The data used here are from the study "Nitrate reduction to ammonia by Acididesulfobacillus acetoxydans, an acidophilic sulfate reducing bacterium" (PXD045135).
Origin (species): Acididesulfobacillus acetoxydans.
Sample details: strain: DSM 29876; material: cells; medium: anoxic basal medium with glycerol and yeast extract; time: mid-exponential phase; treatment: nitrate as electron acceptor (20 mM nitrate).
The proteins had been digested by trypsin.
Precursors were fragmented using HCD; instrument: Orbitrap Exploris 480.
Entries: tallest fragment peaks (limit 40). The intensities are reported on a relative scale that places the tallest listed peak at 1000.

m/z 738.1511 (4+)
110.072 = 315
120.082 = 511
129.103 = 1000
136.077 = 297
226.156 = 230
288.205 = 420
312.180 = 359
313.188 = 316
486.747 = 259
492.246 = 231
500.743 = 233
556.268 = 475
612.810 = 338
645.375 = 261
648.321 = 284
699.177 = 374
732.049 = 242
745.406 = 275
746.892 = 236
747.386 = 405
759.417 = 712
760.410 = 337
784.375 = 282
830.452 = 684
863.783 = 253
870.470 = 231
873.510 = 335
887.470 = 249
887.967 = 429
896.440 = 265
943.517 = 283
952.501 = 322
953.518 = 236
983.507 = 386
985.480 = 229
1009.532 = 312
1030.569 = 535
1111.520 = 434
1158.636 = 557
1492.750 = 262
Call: MDVHSAAALSAGIAAGLAALGASLANGNVISR (90%)
Modifications: none | Molecular formula: C125H213N39O41S | Calculated mass: 2948.5502 Da | Precursor error: +8.5 ppm | Bond coverage: 11 of 31 | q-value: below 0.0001 | Source protein: ATP synthase subunit c (atpE, A0A8S0WVN1) | Residues: 1-32 | Protein's organism: Acididesulfobacillus acetoxydans | Residues whose order the peaks leave open: M1-L9, A11-G12, A15-L20, G21-A22, G27-R32
Marked peaks:
645.375  y6
759.417  y7
830.452  y8
943.517  y9
1030.569  y10
1158.636  y12
896.440  b9
492.246  b10^2+
1111.520  b12
556.268  b12^2+
612.810  b13^2+
648.321  b14^2+
887.470  b20-18^2+
313.188  internal-AGIA
110.072  imm H
887.967  b20-18^2+ iso1